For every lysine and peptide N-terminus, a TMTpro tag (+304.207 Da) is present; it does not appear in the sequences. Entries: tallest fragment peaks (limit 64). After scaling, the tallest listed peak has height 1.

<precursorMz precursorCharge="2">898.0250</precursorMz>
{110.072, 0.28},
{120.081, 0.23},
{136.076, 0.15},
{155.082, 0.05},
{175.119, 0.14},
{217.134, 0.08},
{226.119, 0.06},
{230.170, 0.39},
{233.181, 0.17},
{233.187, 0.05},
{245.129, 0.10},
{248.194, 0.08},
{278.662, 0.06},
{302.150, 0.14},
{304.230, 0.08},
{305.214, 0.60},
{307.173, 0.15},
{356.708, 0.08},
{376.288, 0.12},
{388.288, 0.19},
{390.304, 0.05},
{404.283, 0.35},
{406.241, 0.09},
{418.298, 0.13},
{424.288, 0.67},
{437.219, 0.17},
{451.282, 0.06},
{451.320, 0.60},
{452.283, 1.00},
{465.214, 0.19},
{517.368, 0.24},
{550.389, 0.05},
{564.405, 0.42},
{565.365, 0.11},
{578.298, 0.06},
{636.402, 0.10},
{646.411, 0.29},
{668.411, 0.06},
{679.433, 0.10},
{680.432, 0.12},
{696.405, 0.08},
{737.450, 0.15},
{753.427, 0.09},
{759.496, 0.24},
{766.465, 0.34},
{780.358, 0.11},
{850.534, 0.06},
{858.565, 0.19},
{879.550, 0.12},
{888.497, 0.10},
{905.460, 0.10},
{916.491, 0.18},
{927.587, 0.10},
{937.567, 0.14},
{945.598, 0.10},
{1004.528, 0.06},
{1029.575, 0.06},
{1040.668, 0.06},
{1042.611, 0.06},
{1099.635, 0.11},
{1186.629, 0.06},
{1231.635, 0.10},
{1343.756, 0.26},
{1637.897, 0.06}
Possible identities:
* FPFGYISDLK - very high, 99%
Formula: C75[13C]14H133N13[15N]4O21; Bond coverage: 8 of 9; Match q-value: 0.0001; Precursor neutral mass: 1794.035 Da; Residues the ladder does not order: P2-F3
Interpreted peaks:
452.283	b1
424.288	a1
451.320	y1
305.214	tag ion
564.405	y2
766.465	y4
1343.756	y9
120.081	imm F
465.214	int. PFGY
916.491	b5
136.076	imm Y
302.150	int. PFG
879.550	y5
1099.635	y7
245.129	int. PF
888.497	a5
679.433	y3
1231.635	b8
753.427	b4
696.405	b3
217.134	int. PF-CO
578.298	int. PFGYI
1029.575	b6
1042.611	y6
668.411	a3

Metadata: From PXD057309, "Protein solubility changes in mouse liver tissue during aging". The material is from Mus musculus. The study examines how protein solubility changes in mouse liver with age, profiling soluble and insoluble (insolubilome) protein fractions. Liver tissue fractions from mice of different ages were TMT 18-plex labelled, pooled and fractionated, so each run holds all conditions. Sample details: run type: fraction series; material: liver; fraction: 15. Proteins were cut into peptides with trypsin. Peptides were fragmented with HCD and the spectra were recorded on Orbitrap Exploris 480.